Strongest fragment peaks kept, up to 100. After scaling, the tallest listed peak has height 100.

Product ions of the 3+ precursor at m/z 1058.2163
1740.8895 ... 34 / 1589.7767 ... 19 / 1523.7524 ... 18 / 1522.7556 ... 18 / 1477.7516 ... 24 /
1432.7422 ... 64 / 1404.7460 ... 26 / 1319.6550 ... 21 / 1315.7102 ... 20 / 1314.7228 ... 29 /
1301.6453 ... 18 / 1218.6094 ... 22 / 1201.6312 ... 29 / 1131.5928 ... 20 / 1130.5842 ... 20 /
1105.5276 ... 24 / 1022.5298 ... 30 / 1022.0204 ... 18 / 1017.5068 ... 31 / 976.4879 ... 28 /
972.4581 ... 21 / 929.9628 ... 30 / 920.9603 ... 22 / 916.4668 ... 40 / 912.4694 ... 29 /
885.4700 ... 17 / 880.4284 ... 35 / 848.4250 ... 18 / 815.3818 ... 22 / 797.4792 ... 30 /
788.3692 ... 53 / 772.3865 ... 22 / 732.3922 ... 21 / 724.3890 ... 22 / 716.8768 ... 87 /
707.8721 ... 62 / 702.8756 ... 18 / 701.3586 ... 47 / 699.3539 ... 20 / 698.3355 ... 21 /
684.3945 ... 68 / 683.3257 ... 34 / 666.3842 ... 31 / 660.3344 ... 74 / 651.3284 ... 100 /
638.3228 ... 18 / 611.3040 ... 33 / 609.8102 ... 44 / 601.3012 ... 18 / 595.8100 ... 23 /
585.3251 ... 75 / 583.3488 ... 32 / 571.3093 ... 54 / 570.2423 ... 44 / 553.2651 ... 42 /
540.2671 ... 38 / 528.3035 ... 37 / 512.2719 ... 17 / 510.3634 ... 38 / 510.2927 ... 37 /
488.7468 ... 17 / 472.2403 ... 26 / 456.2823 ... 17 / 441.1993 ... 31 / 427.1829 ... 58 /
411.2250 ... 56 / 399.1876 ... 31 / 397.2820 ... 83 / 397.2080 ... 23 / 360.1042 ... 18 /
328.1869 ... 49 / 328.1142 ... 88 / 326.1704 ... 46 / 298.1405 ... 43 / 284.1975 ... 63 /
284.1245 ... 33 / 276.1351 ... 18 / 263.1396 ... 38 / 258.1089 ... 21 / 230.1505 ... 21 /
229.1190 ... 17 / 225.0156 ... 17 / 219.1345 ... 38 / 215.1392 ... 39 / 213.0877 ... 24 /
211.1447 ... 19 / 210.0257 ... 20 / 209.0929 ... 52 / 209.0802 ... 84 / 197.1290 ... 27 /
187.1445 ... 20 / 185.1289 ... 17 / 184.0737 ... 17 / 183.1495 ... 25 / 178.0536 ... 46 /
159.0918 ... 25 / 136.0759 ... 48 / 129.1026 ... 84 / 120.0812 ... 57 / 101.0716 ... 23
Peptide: KREATDFQELTLPDDVLALTKPLDDEIS (prob. 99%)
Elemental formula: C139H226N34O50; Theoretical neutral mass: 3171.6187 Da; Mass error: +2.6 ppm; Share of listed intensity explained: 54%; Cleavages seen: 16 of 27; From protein: F-actin-capping protein subunit alpha (A0A1I8HJ05); Species: Macrostomum lignano; Order taken from the database: R2-D6, P13-D15, P22-E26, I27-S28
Annotated peaks:
y2: 219.1345
y7: 788.3692
y8: 916.4668
y9: 1017.5068
y10: 1130.5842
y11: 1201.6312
y12: 1314.7228
y16: 1740.8895
y27++: 1522.7556
b6: 701.3586
b7: 848.4250
b8: 976.4879
b8++: 488.7468
b9: 1105.5276
b9++: 553.2651
b10: 1218.6094
b10++: 609.8102
b11: 1319.6550
b11++: 660.3344
b12: 1432.7422
b12++: 716.8768
b15++: 880.4284
b16++: 929.9628
b18++: 1022.0204
b26++: 1477.7516
b10-NH3++: 601.3012
b11-H2O: 1301.6453
b11-H2O++: 651.3284
b12-H2O++: 707.8721
b16-H2O++: 920.9603
a12: 1404.7460
int(VLA): 284.1975
int(LPD): 326.1704
int(PDD): 328.1142
int(DVL): 328.1869
int(DDE): 360.1042
int(VLAL): 397.2820
int(PDDV): 427.1829
int(LPDD): 441.1993
int(QELT): 472.2403
int(PDDVL): 540.2671
int(PLDDE): 570.2423
int(PDDVLA): 611.3040
int(PLDDEI): 683.3257
immonium Q: 101.0716
immonium F: 120.0812
b18++ iso1: 1022.5298
y10 iso1: 1131.5928

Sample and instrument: Species sampled: Macrostomum lignano. Sample conditions: strain: DV1; material: tail tissue; extract: deglycosylated. The peptides come from proteins digested with Lys-N. Instrument = Q Exactive; fragmentation = HCD.